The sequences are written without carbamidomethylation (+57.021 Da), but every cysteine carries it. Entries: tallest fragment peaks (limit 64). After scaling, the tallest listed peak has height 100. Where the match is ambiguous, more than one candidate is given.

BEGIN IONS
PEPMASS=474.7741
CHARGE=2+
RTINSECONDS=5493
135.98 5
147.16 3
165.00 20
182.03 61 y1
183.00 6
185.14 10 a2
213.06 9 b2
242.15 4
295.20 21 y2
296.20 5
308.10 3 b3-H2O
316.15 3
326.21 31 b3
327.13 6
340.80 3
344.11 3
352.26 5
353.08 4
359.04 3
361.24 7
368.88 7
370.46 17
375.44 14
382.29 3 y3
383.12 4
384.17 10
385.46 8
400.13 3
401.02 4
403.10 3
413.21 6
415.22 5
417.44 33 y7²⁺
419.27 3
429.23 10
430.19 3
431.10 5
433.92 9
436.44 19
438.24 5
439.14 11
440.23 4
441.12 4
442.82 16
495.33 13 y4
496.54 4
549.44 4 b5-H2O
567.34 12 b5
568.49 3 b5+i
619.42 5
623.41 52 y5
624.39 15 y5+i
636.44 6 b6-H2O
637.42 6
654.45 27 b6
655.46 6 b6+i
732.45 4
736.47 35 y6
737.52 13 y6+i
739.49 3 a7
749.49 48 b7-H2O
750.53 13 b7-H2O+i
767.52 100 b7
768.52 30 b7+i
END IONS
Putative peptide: DPLKLSLY
Confidence: almost certain
Calculated monoisotopic mass: 947.5328 Da | Precursor error: +0.9 ppm | Intensity explained: 67% | Bond coverage: 7 of 7 | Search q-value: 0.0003 | Protein match: Uncharacterized protein C962.01 (SPCC962.01, O14065) | Protein's organism: Schizosaccharomyces pombe | Neutral mass: 947.534 Da | Order not fixed by the main ion series: none

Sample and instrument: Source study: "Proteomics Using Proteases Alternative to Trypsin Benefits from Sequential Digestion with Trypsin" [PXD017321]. Species of origin: Schizosaccharomyces pombe OY26. Conditions of this sample: strain: oy26; material: whole cell lysate; extract: in-gel digest with AspN. The digesting enzyme was Asp-N. MS instrument: LTQ Orbitrap Elite | fragmentation: CID. Fragment masses are of low resolution, good to about 0.5 m/z.